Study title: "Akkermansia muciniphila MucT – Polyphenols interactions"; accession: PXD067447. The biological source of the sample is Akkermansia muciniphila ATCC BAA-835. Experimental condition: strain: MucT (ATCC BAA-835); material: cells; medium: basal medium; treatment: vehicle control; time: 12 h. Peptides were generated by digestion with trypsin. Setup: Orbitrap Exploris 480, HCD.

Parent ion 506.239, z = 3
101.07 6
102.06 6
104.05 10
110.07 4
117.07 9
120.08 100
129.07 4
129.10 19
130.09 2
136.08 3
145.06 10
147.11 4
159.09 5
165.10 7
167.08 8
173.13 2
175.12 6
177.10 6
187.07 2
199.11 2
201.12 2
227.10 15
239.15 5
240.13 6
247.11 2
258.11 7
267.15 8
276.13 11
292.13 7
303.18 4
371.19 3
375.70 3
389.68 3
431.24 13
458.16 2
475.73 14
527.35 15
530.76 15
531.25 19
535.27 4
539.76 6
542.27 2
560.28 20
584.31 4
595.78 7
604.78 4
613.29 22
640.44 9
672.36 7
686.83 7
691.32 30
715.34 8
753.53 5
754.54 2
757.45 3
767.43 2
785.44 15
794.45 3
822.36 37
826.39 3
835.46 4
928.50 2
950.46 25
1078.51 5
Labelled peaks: 175.12 = y(1) +R; 303.18 = y(2) +Q; 431.24 = y(3) +Q; 560.28 = y(4) +E; 691.32 = y(5) +M; 822.36 = y(6) +M; 950.46 = y(7) +K; 475.73 = y(7) 2+; 1078.51 = y(8) +Q; 539.76 = y(8) 2+; 613.29 = y(9) 2+ +F; 686.83 = y(10) 2+ +F; 715.34 = y(11) 2+ +G; 145.06 = b(2) +SG; 292.13 = b(3) +F; 826.39 = b(7); 542.27 = y(4)-H2O; 530.76 = y(8)-H2O 2+; 531.25 = y(8)-NH3 2+; 604.78 = y(9)-NH3 2+; 117.07 = a(2); 258.11 = internal EQ; 276.13 = internal FQ; 535.27 = internal FQKM; 101.07 = immonium Q; 102.06 = immonium E; 104.05 = immonium M; 120.08 = immonium F
Putative peptide: SGFFQKMMEQQR
Match probability: 0.99
Formula: C65H101N19O19S2 | Calculated mass: 1515.6963 Da | Cleavages seen: 11 of 11 | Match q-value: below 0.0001 | Source protein: Membrane protein insertase YidC (yidC, B2URJ4) | Protein positions: 595-606 | Residues the ladder does not order: none